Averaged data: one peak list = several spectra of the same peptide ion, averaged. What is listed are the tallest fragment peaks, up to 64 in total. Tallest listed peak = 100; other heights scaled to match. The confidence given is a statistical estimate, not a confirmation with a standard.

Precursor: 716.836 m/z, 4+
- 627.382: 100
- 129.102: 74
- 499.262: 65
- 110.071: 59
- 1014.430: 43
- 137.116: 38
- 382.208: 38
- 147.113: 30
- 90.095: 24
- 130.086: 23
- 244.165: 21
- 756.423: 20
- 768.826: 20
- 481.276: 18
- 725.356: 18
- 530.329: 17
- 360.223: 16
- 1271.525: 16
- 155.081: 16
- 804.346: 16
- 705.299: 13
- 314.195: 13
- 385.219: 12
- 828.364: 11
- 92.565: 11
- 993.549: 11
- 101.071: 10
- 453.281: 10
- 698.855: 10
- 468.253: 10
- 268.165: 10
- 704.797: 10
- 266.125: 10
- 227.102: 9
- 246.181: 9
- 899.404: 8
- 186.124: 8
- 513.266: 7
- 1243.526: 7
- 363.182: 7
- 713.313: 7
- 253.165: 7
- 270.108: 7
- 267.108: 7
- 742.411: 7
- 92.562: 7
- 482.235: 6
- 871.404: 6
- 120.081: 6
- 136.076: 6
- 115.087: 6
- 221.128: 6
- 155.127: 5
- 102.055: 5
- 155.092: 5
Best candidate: LRDNPECADQEHQAKSNDADPGLNVK
Confidence: 0.99
Modified residues: none
Chemical formula: C116H186N38O45S
Calculated mass: 2863.3155 Da
Matched intensity: 77%
Cleavages seen: 16 of 25
From protein: Phosphoribosylformylglycinamidine synthase (purL, P15254)
Taxon: Escherichia coli
Stretches of unproven order: L1-D3, P5-E6, Q10-E11, K15-A19, G22-L23
Peak labels: 627.382: y6, 129.102: y1-18, 499.262: b4, 110.071: immonium H, 1014.430: b9, 382.208: internal-PGLN, 147.113: y1, 130.086: y1-17, 768.826: b13^2+, 481.276: internal-PGLNV, 725.356: b6, 530.329: y5, 360.223: y3, 1271.525: b11, 155.081: internal-PG, 804.346: b14^2+, 705.299: b12^2+ iso1, 314.195: y6^2+, 385.219: b3, 828.364: b7, 101.071: immonium Q, 268.165: internal-PGL, 704.797: b12^2+, 266.125: internal-HQ, 227.102: internal-PE, 246.181: y2, 899.404: b8, 1243.526: a11, 363.182: b6^2+, 253.165: b2-17, 270.108: internal-DPG, 267.108: internal-EH, 742.411: y7, 482.235: b4-17, 871.404: a8, 102.055: immonium E

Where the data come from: The origin of the sample is Escherichia coli. Acquired with HCD fragmentation.